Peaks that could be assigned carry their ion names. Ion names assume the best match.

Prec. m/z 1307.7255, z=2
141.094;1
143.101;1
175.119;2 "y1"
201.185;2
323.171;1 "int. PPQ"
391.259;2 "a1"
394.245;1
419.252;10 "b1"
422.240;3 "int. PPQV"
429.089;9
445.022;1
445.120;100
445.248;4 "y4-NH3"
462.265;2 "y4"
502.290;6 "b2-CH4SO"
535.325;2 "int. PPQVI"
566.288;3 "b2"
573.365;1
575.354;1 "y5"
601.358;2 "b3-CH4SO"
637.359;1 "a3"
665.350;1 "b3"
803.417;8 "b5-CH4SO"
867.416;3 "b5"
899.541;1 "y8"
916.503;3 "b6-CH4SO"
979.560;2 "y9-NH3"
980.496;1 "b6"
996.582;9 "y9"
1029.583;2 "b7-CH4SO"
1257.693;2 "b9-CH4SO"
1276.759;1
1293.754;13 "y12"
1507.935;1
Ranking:
#1 [iTRAQ8plex]-NM[Oxidation]VSDLLIDPSLPPQVISSLR | near certain
PTMs: an iTRAQ 8-plex tag on the N-terminus and oxidation on M2 | Formula: C108[13C]7H196N29[15N]O36S | Theoretical neutral mass: 2613.4354 Da | Mass error: +0.4 ppm | Share of listed intensity explained: 41% | Backbone bonds with an ion: 11 of 20

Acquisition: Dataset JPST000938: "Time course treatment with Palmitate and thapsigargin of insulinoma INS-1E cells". The sample was prepared from Rattus rattus. Digestion: trypsin. Which instrument and fragmentation? LTQ Orbitrap Velos and HCD.